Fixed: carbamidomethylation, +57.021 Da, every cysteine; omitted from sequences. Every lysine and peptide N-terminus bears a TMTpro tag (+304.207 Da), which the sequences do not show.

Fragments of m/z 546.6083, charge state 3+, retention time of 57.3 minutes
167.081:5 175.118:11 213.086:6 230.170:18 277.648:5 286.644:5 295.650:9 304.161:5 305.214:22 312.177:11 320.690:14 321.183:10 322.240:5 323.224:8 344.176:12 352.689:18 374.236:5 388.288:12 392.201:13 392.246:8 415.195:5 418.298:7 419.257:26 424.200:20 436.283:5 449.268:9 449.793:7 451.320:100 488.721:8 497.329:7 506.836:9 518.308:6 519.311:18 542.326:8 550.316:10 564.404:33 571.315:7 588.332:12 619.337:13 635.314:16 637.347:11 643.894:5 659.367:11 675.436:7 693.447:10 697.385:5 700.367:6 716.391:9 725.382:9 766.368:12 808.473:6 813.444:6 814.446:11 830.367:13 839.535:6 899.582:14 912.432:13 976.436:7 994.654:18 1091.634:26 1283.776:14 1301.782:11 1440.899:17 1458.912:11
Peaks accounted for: 451.320 (y1+); 564.404 (y2+); 419.257 (b1+); 305.214 (tag ion); 635.314 (b3-H3PO4+); 693.447 (y3+); 976.436 (b6-H3PO4+); 675.436 (y3-H2O+); 808.473 (y4+)
Proposed peptide: NM(ox)S(ph)PDEIK [almost certain]
Modifications: oxidation on M2 and phosphorylation on S3
Theoretical neutral mass: 1636.8029 Da
Mass error: +0.1 ppm
Matched intensity: 29%
Protein: SAP30-binding protein (Sap30bp, Q02614)
Location: 111-118
Organism: Mus musculus
Measured neutral mass: 1636.803 Da
Order not shown by the fragments: M2-P4

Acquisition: Species sampled: Mus musculus. Sample details: material: chondrocytes; extract: phosphopeptide enriched (Fe-NTA); fraction: 04. The digest was prepared with trypsin. Instrument = Orbitrap Fusion Lumos.